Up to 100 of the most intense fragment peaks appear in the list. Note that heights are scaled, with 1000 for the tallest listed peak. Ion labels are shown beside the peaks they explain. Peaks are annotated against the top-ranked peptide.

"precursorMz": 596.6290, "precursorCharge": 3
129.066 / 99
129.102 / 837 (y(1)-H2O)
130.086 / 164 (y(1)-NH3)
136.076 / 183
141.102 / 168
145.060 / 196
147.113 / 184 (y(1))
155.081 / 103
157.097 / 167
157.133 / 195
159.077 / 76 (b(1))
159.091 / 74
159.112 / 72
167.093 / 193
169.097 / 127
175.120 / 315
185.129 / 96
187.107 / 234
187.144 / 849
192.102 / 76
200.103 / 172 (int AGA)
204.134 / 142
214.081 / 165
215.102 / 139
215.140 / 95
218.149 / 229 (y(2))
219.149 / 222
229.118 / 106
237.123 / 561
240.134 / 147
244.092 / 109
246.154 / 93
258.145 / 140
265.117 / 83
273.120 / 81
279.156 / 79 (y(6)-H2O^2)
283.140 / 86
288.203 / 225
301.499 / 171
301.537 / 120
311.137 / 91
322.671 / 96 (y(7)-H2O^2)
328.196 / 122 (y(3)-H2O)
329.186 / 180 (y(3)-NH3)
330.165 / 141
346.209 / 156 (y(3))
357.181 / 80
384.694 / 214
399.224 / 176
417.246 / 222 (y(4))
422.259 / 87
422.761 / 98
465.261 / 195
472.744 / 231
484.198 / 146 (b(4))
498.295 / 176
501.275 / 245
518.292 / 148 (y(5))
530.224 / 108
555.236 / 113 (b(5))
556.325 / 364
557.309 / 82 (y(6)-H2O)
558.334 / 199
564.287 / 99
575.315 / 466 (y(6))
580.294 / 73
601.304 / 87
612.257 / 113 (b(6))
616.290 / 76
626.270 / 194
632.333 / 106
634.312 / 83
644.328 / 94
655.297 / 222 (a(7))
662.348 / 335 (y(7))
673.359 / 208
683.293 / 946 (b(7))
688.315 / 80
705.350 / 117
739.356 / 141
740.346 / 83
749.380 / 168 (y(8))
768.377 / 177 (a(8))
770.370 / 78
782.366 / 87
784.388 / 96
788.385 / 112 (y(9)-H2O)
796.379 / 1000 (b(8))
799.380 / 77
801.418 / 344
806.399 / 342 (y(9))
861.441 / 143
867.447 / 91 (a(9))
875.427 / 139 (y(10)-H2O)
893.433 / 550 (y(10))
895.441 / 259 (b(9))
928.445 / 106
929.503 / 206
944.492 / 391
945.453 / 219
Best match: [Carbamidomethyl]-TMGHAGAIVSGSSGTAQAK
Estimated confidence: 0.85
Other candidates: something else (0.15)
Formula: C72H122N24O27S; Theoretical neutral mass: 1786.8632 Da; Explained intensity: 41%; Bonds covered: 16 of 18; Order not fixed by the main ion series: M2-H4

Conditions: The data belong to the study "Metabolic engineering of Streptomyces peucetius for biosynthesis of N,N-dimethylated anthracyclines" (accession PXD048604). The sample derives from Streptomyces peucetius subsp. caesius. Proteolysis was carried out with trypsin. Precursors were fragmented using HCD; instrument: Q Exactive HF.